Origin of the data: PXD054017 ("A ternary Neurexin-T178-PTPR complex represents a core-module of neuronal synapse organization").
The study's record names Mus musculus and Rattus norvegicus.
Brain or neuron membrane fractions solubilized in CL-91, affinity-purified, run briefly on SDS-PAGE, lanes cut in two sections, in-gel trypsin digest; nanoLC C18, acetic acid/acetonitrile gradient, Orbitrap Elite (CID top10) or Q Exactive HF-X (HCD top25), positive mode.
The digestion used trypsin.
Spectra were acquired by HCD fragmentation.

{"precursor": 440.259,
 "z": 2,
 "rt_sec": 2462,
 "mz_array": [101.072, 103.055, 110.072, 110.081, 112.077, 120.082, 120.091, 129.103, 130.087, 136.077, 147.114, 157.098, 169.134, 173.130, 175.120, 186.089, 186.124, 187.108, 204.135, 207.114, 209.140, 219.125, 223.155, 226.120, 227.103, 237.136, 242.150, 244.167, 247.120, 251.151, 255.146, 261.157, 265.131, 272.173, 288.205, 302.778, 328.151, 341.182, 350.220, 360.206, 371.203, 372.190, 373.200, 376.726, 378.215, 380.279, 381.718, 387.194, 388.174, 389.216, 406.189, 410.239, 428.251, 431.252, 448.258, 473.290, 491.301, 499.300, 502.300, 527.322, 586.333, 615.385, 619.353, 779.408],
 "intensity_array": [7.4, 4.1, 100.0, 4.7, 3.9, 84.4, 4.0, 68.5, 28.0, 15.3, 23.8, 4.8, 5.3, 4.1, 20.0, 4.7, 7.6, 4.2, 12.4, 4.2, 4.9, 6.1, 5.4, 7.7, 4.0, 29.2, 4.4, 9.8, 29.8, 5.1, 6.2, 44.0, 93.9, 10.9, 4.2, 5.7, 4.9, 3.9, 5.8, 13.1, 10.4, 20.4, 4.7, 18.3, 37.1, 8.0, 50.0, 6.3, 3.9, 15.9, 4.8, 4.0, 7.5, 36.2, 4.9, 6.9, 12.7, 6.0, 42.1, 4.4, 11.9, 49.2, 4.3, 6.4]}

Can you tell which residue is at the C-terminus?
Lysine, i.e. K.

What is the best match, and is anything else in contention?
  (fo)-VHLLQGGK (0.90)

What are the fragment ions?
147.114	y1+
204.135	y2+
261.157	y3+
389.216	y4+
502.300	y5+
615.385	y6+
376.726	y7++
265.131	b2+
378.215	b3+
491.301	b4+
619.353	b5+
129.103	y1-H2O+
130.087	y1-NH3+
186.124	y2-H2O+
187.108	y2-NH3+
371.203	y4-H2O+
372.190	y4-NH3+
247.120	b2-H2O+
360.206	b3-H2O+
473.290	b4-H2O+
237.136	a2+
350.220	a3+
431.252	parent-H2O++
186.089	internal-QG
223.155	internal-HL-CO
242.150	internal-LQ
251.151	internal-HL
101.072	immonium Q
110.072	immonium H

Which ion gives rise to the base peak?
m/z 110.072 = immonium H; the immonium ion of histidine.